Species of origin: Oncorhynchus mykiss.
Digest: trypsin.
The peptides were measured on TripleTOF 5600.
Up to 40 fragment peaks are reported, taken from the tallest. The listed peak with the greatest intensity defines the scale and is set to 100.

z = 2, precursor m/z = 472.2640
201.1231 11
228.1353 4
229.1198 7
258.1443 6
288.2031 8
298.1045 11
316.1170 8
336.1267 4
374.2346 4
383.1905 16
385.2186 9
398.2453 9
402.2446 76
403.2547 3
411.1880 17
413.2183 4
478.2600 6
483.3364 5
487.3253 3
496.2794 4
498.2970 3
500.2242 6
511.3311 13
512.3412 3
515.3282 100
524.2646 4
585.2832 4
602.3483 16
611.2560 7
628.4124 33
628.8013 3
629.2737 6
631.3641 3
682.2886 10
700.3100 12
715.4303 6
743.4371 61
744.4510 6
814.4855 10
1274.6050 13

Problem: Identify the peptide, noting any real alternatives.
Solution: EADLINLR
Confidence: confident

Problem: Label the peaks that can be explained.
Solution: 201.1231 internal DL-CO, 228.1353 internal IN, 229.1198 internal DL, 288.2031 y2, 298.1045 b3-H2O, 316.1170 b3, 385.2186 y3-NH3, 402.2446 y3, 411.1880 b4-H2O, 498.2970 y4-NH3, 515.3282 y4, 524.2646 b5-H2O, 628.4124 y5, 743.4371 y6, 814.4855 y7